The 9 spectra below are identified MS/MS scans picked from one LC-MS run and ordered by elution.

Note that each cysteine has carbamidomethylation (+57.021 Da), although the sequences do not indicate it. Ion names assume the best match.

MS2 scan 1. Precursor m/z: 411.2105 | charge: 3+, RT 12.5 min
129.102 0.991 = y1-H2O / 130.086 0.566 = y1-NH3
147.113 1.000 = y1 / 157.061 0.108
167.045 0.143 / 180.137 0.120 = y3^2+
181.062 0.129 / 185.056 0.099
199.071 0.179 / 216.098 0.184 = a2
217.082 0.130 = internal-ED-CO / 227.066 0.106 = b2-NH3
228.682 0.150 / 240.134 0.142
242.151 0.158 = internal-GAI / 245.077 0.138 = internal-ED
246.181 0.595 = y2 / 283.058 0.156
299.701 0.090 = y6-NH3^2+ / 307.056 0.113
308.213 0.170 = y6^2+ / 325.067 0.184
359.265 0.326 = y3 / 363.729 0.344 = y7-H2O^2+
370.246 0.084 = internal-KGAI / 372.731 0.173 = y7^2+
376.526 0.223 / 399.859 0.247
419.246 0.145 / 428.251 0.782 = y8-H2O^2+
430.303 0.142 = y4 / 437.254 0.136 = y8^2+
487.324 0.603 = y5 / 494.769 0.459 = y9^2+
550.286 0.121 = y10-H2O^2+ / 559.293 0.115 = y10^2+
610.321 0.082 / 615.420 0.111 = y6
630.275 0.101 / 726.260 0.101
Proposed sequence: NEDEEKGAIVK, 0.99
Mods: none | Theoretical neutral mass: 1230.6092 Da | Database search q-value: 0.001

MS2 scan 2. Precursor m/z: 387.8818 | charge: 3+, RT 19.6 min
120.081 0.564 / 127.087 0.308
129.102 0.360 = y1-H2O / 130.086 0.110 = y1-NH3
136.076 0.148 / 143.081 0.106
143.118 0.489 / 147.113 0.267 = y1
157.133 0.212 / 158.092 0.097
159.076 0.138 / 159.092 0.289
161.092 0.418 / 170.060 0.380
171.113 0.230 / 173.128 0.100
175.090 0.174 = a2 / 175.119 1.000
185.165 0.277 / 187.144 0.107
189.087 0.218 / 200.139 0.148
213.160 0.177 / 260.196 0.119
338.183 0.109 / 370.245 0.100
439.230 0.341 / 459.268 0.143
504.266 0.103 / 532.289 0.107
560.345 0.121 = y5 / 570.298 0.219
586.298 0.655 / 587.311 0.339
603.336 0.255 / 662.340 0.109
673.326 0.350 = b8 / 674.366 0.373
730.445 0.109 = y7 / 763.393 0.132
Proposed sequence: AMTGAGLADVKK, 0.90
Mods: none | Theoretical neutral mass: 1160.6223 Da | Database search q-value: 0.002

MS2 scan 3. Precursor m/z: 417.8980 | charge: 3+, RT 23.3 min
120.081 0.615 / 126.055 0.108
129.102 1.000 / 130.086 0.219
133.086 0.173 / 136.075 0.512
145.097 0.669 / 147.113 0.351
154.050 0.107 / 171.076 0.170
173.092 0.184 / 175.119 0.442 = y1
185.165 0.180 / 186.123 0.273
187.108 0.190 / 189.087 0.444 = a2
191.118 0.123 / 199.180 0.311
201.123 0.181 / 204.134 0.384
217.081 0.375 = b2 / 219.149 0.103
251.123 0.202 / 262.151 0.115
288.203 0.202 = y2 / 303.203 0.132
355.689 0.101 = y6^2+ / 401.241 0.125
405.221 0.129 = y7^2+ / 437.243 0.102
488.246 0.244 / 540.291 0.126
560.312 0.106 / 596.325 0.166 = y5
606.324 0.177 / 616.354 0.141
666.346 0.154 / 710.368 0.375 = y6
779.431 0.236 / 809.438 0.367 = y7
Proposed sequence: SELIVNGNHIR, 0.99
Mods: none | Theoretical neutral mass: 1250.6731 Da | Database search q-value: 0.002

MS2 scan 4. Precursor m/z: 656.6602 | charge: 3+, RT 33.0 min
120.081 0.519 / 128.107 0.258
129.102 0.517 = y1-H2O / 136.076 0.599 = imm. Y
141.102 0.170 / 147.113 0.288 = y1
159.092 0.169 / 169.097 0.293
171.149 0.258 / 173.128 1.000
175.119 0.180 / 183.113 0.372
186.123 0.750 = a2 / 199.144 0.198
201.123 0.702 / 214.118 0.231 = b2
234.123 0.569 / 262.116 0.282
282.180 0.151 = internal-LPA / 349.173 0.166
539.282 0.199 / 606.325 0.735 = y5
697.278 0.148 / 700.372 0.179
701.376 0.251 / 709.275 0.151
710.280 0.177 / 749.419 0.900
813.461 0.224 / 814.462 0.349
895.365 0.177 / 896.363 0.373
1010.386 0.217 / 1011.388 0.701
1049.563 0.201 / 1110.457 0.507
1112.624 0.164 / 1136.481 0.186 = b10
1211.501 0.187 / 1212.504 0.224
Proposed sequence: NVVTEHDDPELLPAYQK, 0.90
Mods: none | Theoretical neutral mass: 1966.9636 Da | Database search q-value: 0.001

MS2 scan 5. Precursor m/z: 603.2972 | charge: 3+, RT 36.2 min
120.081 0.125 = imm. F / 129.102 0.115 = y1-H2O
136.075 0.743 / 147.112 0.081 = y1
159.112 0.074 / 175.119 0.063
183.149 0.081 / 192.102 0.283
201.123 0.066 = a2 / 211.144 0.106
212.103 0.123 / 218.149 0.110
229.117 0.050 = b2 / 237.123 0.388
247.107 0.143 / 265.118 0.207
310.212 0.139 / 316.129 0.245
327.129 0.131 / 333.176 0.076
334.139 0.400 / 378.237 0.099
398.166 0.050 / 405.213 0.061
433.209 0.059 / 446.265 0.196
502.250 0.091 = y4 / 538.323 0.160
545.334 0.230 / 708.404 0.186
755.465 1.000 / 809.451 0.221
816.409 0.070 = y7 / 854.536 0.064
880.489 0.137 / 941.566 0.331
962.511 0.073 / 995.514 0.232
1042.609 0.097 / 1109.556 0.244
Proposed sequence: LDQFM(ox)DLIDKAPEEK, 0.90
Mods: oxidation on M5 | Theoretical neutral mass: 1806.8710 Da | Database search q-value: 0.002

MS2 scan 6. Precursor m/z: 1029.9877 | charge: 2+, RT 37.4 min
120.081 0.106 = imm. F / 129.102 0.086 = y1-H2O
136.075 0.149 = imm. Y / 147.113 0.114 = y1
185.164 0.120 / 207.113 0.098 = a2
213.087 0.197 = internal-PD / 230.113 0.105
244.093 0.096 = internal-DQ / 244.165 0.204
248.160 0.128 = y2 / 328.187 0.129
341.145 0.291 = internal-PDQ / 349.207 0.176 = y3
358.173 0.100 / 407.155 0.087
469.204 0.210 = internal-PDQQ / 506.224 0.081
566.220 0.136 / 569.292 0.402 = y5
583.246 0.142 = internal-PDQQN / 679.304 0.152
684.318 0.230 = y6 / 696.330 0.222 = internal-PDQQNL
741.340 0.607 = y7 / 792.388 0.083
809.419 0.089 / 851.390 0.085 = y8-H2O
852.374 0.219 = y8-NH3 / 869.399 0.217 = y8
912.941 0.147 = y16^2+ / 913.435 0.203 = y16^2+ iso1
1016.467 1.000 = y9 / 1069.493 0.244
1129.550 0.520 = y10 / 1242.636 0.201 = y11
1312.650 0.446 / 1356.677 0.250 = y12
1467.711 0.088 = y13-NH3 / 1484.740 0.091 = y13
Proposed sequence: FSPDQQNLIFQGDGYTTK, 0.99
Mods: none | Theoretical neutral mass: 2057.9694 Da | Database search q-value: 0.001

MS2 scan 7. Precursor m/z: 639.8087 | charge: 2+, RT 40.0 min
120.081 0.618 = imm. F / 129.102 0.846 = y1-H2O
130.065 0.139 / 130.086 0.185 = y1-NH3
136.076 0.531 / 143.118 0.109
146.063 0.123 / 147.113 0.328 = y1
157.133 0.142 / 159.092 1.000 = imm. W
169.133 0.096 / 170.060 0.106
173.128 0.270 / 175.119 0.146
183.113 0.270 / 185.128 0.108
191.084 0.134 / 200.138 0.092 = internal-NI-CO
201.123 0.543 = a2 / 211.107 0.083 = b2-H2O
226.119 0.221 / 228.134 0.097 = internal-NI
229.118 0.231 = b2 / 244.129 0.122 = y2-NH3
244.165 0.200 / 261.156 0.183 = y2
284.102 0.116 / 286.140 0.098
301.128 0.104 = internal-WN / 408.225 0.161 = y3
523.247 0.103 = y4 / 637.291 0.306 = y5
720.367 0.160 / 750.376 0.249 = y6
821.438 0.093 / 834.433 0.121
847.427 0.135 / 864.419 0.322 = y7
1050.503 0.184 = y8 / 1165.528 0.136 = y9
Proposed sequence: LDWNINDFNK, 0.99
Mods: none | Theoretical neutral mass: 1277.6041 Da | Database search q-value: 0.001

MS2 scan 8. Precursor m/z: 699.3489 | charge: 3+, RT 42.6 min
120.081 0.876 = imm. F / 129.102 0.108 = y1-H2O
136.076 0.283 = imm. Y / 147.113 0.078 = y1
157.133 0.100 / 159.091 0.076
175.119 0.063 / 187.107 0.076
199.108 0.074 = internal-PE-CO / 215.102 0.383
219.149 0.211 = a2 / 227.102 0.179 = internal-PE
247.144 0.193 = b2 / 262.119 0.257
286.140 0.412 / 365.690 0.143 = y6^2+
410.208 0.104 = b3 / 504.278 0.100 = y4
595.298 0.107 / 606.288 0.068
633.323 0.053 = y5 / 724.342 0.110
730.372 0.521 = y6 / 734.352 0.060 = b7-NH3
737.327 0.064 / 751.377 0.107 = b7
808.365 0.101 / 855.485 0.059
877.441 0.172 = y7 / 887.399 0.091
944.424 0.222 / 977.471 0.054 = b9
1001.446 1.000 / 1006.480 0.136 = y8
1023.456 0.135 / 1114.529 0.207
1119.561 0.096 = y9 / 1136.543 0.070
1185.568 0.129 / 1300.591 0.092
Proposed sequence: VFYLGGNPEIEFPETQQK, 0.99
Mods: none | Theoretical neutral mass: 2095.0262 Da | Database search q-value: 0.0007

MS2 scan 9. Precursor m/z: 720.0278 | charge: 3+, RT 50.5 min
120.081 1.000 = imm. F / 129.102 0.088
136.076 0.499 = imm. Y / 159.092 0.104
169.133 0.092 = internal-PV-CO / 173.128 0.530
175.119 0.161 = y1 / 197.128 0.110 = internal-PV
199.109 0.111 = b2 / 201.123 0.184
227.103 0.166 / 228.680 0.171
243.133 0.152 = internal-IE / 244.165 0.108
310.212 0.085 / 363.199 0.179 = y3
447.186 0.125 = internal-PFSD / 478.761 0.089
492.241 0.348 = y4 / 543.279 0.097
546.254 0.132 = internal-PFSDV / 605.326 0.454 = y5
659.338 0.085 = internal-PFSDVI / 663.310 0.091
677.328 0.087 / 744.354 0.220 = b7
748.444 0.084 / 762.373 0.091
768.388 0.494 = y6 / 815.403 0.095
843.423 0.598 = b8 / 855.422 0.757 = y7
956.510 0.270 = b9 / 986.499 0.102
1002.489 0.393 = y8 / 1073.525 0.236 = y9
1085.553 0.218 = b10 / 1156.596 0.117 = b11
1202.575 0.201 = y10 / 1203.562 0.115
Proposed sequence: TPVPFSDVIEAFSYLETSR, 0.99
Mods: none | Theoretical neutral mass: 2157.0630 Da | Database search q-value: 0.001

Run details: Peptides were generated by digestion with trypsin. Measured on Q Exactive HF (HCD).